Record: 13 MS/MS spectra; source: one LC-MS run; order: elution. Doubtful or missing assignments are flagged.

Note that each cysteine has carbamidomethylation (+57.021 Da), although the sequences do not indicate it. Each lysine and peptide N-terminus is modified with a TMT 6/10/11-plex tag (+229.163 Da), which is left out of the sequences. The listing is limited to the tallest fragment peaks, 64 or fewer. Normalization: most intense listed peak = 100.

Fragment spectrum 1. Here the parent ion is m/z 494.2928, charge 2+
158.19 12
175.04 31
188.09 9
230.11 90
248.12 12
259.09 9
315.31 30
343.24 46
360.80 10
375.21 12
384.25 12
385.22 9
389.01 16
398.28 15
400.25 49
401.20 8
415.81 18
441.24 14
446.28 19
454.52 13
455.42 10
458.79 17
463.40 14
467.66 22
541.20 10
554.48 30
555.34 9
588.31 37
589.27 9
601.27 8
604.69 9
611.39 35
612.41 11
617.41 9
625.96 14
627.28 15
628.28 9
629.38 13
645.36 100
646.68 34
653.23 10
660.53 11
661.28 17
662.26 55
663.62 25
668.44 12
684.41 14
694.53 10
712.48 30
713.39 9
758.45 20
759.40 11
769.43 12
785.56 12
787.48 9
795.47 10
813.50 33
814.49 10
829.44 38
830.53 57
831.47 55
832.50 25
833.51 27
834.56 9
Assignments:
175.04	y1
315.31	a1
343.24	b1
400.25	b2
401.20	b2 M+1
588.31	y6
589.27	y6 M+1
611.39	b5
612.41	b5 M+1
645.36	y7
712.48	b6
713.39	b6 M+1
795.47	b7-H2O
813.50	b7
814.49	b7 M+1
Match: LGPGGTTR, probability 90%
Precursor error: -0.1 ppm

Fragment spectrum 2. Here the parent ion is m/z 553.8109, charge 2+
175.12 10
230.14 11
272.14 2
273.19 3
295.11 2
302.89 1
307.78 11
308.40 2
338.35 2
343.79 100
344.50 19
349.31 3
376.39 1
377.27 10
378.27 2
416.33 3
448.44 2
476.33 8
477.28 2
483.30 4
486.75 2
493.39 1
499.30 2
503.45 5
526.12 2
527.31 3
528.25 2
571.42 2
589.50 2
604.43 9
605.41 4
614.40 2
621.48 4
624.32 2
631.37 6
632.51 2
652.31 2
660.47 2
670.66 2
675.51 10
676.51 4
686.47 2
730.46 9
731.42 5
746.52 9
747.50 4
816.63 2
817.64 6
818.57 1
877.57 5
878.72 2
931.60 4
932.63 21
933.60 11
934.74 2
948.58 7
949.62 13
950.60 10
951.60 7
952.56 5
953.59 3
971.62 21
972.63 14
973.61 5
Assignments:
175.12	y1
272.14	y2-H2O
273.19	y2-NH3
349.31	a1
377.27	b1
378.27	b1 M+1
476.33	b2
477.28	b2 M+1
503.45	y5
604.43	b3
605.41	b3 M+1
614.40	y6-NH3
631.37	y6
632.51	y6 M+1
675.51	b4
676.51	b4 M+1
730.46	y7
731.42	y7 M+1
746.52	b5
747.50	b5 M+1
817.64	b6
818.57	b6 M+1
932.63	b7
933.60	b7 M+1
Match: FVQAAADR, probability 95%
Precursor error: -0.9 ppm

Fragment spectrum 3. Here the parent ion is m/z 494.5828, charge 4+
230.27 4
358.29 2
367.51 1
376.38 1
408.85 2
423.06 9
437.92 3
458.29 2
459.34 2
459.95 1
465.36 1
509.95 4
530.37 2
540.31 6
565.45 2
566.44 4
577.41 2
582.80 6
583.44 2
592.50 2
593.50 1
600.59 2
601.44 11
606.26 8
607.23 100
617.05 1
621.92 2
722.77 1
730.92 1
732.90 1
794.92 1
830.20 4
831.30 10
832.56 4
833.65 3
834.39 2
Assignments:
423.06	b3 2+
509.95	y5 2+
540.31	y8 3+
565.45	b6 2+
566.44	y6 2+
Match: QKEITALKK, probability 90%
Precursor error: +0.4 ppm

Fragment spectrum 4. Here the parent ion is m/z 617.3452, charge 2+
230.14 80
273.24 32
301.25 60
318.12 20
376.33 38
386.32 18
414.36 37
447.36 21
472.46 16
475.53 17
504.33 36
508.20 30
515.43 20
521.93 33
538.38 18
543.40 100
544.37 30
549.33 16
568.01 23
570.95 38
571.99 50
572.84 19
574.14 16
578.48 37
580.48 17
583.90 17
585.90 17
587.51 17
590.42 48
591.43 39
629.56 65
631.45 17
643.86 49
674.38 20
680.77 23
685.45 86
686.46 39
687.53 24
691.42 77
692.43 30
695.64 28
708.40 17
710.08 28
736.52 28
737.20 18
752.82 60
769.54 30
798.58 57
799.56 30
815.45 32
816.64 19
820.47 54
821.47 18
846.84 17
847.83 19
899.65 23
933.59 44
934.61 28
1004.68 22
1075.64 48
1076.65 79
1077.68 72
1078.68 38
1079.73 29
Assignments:
273.24	a1
301.25	b1
386.32	a2
414.36	b2
515.43	a3
543.40	b3
544.37	b3 M+1
549.33	y4
674.38	y6-NH3
685.45	b5
686.46	b5 M+1
691.42	y6
692.43	y6 M+1
798.58	b6
799.56	b6 M+1
820.47	y7
821.47	y7 M+1
899.65	b7
933.59	y8
934.61	y8 M+1
Match: AIEAALTCR, probability 90%
Precursor error: +0.7 ppm

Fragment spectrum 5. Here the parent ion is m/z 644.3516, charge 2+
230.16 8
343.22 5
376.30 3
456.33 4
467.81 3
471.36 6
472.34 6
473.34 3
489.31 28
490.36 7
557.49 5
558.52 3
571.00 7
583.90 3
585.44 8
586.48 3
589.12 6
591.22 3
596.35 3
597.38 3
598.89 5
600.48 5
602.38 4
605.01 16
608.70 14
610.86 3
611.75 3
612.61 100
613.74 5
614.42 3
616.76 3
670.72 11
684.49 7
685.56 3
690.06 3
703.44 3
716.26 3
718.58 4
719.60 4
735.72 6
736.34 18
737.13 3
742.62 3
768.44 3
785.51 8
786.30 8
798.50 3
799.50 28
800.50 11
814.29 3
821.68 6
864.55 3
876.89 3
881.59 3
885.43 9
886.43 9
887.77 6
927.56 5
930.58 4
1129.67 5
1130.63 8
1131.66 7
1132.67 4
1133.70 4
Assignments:
471.36	y3-H2O
472.34	b2
489.31	y3
490.36	y3 M+1
557.49	a3
585.44	b3
586.48	b3 M+1
684.49	b4
685.56	b4 M+1
703.44	y5
798.50	y6-H2O
799.50	b5
800.50	b5 M+1
927.56	b6
930.58	y7
Match: QNIVDQWR, probability 65%

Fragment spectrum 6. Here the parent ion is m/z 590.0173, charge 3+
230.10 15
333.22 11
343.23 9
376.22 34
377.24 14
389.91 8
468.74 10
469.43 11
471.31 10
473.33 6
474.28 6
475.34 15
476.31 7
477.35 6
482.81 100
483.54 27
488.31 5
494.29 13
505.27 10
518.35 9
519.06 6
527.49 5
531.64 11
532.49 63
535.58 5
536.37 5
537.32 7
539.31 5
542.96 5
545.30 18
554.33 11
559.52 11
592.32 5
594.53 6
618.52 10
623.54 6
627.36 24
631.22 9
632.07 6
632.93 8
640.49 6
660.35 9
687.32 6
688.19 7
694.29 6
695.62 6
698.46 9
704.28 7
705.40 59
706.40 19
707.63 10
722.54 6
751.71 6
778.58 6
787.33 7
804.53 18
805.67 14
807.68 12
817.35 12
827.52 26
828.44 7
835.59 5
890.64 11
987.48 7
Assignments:
343.23	b1
376.22	y1
471.31	b2 or y6 2+
482.81	b6 2+
488.31	y2-NH3
505.27	y2
532.49	b7 2+
592.32	y3
698.46	b4
705.40	y4
706.40	y4 M+1
804.53	y5
827.52	b5
828.44	b5 M+1
Match: LQQVEHVISEK, probability 98%
Precursor error: +0.2 ppm

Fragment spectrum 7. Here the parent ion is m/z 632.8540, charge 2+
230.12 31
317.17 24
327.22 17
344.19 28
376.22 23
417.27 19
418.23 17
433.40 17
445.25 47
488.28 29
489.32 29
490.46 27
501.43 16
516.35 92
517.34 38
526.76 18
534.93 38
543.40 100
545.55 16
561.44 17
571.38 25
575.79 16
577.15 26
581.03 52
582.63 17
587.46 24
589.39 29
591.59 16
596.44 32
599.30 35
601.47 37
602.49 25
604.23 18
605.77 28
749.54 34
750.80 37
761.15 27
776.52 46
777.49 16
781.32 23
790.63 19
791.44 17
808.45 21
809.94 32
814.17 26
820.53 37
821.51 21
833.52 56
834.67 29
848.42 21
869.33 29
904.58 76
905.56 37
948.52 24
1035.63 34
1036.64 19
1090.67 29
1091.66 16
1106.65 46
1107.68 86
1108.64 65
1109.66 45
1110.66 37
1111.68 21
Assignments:
317.17	b1
344.19	y2-NH3
417.27	a2
445.25	b2
488.28	a3
489.32	y4
516.35	b3
517.34	b3 M+1
749.54	y6
776.52	b5
777.49	b5 M+1
820.53	y7
821.51	y7 M+1
833.52	b6
834.67	b6 M+1
904.58	b7
905.56	b7 M+1
948.52	y8
1090.67	b8
1091.66	b8 M+1
Match: SQALFGAWR, probability 95%
Precursor error: +0.6 ppm

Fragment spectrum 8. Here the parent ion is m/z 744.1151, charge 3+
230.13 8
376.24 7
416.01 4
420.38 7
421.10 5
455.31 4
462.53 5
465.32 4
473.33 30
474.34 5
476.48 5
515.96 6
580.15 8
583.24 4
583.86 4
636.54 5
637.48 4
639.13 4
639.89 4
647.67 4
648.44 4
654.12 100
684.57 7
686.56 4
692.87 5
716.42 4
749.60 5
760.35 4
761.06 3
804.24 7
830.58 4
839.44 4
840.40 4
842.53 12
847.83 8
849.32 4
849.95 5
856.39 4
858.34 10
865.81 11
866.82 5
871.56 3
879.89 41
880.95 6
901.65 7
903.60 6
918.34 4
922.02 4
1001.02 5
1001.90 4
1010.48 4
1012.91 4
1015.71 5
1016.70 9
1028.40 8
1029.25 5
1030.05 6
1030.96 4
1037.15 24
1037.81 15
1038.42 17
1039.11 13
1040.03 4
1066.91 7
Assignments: no ion series assigned
Match: no confident match

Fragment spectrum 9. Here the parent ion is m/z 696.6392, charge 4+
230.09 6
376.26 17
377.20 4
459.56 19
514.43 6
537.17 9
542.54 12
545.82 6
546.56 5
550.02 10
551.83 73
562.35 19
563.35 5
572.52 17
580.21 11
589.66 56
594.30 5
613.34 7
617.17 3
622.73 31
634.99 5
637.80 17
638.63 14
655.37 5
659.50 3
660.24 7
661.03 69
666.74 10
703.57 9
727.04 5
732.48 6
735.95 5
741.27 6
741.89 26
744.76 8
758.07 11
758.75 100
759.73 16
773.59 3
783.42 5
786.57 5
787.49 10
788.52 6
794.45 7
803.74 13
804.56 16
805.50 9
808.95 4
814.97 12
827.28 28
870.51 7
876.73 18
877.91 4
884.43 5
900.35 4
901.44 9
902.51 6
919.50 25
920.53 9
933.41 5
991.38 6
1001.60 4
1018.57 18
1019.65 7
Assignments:
376.26	y1
377.20	y1 M+1
459.56	b5 2+
551.83	b11 3+
562.35	y2
563.35	y2 M+1
572.52	b7 2+
589.66	b12 3+
622.73	b13 3+
634.99	y8 2+
637.80	b8 2+
661.03	b14 3+
703.57	b15 3+
758.75	b10 2+
787.49	y4-NH3
788.52	y4-NH3 M+1
803.74	b17 3+
804.56	y4
805.50	y4 M+1
827.28	b11 2+
901.44	y5-H2O
919.50	y5
920.53	y5 M+1
1001.60	y6-NH3
1018.57	y6
1019.65	y6 M+1
Match: MAGAKPEMLQHLVDQNWK, probability 95%
Precursor error: +1.6 ppm

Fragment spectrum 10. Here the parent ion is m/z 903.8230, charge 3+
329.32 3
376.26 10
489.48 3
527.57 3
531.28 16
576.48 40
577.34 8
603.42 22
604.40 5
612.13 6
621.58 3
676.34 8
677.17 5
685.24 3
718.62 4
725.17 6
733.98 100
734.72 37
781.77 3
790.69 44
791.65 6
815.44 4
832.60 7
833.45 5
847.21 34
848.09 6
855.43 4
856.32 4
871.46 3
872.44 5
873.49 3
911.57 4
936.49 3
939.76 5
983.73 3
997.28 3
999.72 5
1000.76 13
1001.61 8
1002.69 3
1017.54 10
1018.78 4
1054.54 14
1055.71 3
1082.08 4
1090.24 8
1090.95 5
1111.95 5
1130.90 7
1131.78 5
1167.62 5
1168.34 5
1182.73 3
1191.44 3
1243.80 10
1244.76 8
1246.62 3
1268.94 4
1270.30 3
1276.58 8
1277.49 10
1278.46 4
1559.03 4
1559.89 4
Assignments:
685.24	y7
733.98	b9 2+
790.69	b10 2+
847.21	y16 2+ or b11-H2O 2+
871.46	y8
1243.80	y12
1244.76	y12 M+1
Match: KSVDQLHAEIMAGWEAVPGGR, probability 55%; GVVGDVDFVRM(ox)ISAWRDANK, probability 5%
More than one peptide fits the precursor and some of the fragments.

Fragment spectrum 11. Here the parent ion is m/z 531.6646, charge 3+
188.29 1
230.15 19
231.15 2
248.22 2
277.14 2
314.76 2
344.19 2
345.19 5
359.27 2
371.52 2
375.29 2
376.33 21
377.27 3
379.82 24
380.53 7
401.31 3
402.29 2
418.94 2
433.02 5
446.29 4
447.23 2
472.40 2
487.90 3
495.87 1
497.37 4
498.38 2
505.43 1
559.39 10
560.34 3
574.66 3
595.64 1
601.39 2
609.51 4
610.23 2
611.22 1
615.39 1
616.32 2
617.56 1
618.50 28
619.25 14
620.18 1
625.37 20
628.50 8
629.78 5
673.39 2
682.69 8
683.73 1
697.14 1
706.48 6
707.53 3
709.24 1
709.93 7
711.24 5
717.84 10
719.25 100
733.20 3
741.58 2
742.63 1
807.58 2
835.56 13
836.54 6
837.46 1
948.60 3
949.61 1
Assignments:
345.19	b1
376.33	y1
377.27	y1 M+1
379.82	y4 2+
446.29	b2
559.39	b3
560.34	b3 M+1
574.66	y7 2+
609.51	b8 2+
625.37	y8 2+
628.50	y3-NH3
706.48	b4
707.53	b4 M+1
741.58	y4-NH3
742.63	y4-NH3 M+1
835.56	b5
836.54	b5 M+1
948.60	b6
949.61	b6 M+1
Match: DTLFELIRK, probability 90%
Precursor error: +1.0 ppm

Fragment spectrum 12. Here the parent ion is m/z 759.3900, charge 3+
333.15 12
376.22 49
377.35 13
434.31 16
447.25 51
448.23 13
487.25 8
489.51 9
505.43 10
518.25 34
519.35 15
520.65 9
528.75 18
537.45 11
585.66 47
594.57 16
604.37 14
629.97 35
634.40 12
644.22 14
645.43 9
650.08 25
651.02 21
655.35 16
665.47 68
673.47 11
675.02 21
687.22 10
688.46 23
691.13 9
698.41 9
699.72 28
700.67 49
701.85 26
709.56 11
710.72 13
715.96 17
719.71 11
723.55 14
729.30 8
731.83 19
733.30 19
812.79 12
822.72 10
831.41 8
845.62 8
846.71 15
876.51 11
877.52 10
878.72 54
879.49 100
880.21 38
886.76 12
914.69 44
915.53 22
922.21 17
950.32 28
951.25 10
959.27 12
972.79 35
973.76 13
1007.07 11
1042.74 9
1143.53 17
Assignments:
333.15	y3
434.31	y4
487.25	y5-H2O or b8 2+
505.43	y5
594.57	b10 2+
629.97	b11 2+
634.40	y6
665.47	b12 2+
700.67	b13 2+
876.51	y8
880.21	y18 2+
886.76	b16 2+
922.21	b17 2+
972.79	b18 2+
Match: SEAADAAQTLAAALEEATSAR, probability 90%
Precursor error: -0.6 ppm

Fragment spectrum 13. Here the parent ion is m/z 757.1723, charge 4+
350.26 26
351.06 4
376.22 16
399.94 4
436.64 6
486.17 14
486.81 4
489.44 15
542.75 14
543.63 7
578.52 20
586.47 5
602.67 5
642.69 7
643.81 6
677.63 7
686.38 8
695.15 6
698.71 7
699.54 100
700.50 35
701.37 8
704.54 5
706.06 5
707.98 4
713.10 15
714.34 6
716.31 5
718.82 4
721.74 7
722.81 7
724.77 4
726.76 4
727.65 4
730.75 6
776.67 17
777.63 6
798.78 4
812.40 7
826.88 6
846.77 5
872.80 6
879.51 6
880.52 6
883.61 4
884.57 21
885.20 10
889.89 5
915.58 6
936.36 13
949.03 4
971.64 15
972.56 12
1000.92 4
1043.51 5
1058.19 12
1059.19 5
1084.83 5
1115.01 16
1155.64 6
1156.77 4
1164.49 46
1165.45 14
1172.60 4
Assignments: no ion series assigned
Match: no reliable match

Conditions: Organism(s): Pelagomonas calceolata. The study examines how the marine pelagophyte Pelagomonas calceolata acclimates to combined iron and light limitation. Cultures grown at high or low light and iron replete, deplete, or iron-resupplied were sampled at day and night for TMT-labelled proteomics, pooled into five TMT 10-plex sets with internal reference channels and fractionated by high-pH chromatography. The sample: strain: CCMP1756; material: cells; medium: Aquil synthetic seawater; mixed conditions: iron replete, deplete and resupply at high and low light, day and night, plus pooled reference; fraction: 9. The protein sample was treated with trypsin for digestion. The fragmentation method was CID, and the measurements were made on LTQ Orbitrap Velos. Fragment tolerance: 0.5 m/z.